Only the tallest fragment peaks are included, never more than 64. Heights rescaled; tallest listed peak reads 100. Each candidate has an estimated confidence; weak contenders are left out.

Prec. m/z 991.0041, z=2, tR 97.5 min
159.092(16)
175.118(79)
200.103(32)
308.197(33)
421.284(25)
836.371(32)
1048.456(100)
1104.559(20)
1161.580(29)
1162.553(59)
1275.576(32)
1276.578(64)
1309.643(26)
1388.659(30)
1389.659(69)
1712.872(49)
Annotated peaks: y1 (175.118), y7 (836.371), y9 (1048.456), y11 (1276.578), y12 (1389.659), y15 (1712.872), PPL internal (308.197), PPLL internal (421.284)
Putative peptide: GNPPLLIDLPDAC[+57.0215]PFADR
Probability correct: 85%
Elemental formula: C88H137N23O27S
Calculated monoisotopic mass: 1979.9775 Da
Matched intensity: 65%
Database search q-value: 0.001
Measured neutral mass: 1979.994 Da

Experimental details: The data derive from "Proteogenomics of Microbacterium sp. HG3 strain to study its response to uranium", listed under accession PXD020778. Material from Microbacterium sp. was analysed. Experimental condition: strain: HG3. Proteins were subjected to digestion with trypsin. The experiment used Q Exactive HF as its mass spectrometer.